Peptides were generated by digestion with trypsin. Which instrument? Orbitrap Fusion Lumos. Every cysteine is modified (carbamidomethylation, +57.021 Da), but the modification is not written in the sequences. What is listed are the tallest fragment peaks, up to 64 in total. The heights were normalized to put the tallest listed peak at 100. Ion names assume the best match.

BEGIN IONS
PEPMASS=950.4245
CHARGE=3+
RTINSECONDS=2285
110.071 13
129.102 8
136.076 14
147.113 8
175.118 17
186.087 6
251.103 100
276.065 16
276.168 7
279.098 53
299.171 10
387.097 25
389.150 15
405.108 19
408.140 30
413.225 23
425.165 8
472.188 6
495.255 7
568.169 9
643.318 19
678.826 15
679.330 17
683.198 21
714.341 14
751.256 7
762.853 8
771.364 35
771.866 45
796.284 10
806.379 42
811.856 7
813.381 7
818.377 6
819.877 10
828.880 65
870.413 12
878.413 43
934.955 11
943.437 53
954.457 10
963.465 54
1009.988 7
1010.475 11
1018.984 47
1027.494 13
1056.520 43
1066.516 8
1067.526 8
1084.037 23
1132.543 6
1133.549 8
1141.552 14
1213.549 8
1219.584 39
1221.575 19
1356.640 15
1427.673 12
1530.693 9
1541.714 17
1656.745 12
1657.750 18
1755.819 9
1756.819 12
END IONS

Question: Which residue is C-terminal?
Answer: Arginine, R.

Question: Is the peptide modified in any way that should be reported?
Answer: Yes. To report: deamidation on N11.

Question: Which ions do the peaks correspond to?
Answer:
| m/z | ion |
|---|---|
| 175.118 | y1 |
| 276.168 | y2 |
| 413.225 | y3 |
| 643.318 | y5 |
| 806.379 | y6 |
| 943.437 | y7 |
| 1056.520 | y8 |
| 1219.584 | y9 |
| 1356.640 | y10 |
| 678.826 | y10^2+ |
| 1427.673 | y11 |
| 714.341 | y11^2+ |
| 1541.714 | y12 |
| 771.364 | y12^2+ |
| 1656.745 | y13 |
| 828.880 | y13^2+ |
| 1755.819 | y14 |
| 878.413 | y14^2+ |
| 934.955 | y15^2+ |
| 963.465 | y16^2+ |
| 1027.494 | y17^2+ |
| 1084.037 | y18^2+ |
| 1141.552 | y19^2+ |
| 1221.575 | y20^2+ |
| 279.098 | b2 |
| 408.140 | b3 |
| 568.169 | b4 |
| 683.198 | b5 |
| 796.284 | b6 |
| 762.853 | y12-NH3^2+ |
| 819.877 | y13-H2O^2+ |
| 954.457 | y16-H2O^2+ |
| 1018.984 | y17-NH3^2+ |
| 1132.543 | y19-H2O^2+ |
| 251.103 | a2 |
| 186.087 | internal-QG |
| 276.065 | internal-CD |
| 299.171 | internal-IQG |
| 387.097 | internal-ECD-H2O |
| 389.150 | internal-CDI |
| 405.108 | internal-ECD |
| 110.071 | H immonium |
| 136.076 | Y immonium |
| 679.330 | y10^2+ 13C |
| 771.866 | y12^2+ 13C |
| 1657.750 | y13 13C |
| 1756.819 | y14 13C |

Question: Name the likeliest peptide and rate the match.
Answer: DYECDIQGIVN[Deamidated]NAHYLHYTEHTR
Probability: 0.98

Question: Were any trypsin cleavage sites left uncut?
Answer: No missed cleavages.

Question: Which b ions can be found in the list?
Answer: b2, b3, b4, b5 and b6.